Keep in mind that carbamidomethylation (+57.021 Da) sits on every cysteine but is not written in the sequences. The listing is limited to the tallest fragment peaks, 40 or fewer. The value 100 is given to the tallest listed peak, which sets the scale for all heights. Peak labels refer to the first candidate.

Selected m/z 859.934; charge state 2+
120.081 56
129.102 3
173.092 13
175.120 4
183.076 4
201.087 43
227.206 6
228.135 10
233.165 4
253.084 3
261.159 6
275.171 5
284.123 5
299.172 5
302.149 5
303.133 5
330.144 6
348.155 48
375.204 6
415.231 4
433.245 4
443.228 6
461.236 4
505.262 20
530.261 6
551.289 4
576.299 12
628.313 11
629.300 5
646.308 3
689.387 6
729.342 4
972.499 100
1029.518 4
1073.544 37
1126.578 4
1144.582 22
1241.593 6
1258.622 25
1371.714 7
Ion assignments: y9 = 972.50; immonium F = 120.08; b3 = 348.16; b2 = 201.09; y10 = 1073.54; y12 = 1258.62; y11 = 1144.58; y4 = 505.26; a2 = 173.09; y5 = 576.30; b6-H2O = 628.31; int(LN) = 228.14; y13 = 1371.71; int(FL) = 261.16; y6 = 689.39; y12-NH3 = 1241.59; b3-H2O = 330.14; int(FLN) = 375.20; b4-H2O = 443.23; int(PAD) = 284.12; y2 = 275.17; int(LNA) = 299.17; b6-NH3 = 629.30; y11-H2O = 1126.58; a4 = 433.25; b4 = 461.24; int(FL-CO) = 233.17; b2-H2O = 183.08; y1-H2O = 129.10
Sequence: EAFLNATPADLATEQK (almost certain)
PTMs: none
Molecular formula: C75H119N19O27
Matched intensity: 91%
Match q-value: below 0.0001
Protein: Inositol-phosphate phosphatase (Pden_4652, A1BB19)

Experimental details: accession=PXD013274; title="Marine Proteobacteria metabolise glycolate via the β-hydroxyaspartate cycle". The material is from Paracoccus denitrificans PD1222. Conditions of this sample: strain: PD1222; material: cells; time: mid-exponential phase; extract: SDS lysate, tryptic peptides (SP3). Proteins were subjected to digestion with trypsin. MS/MS acquired on Q Exactive.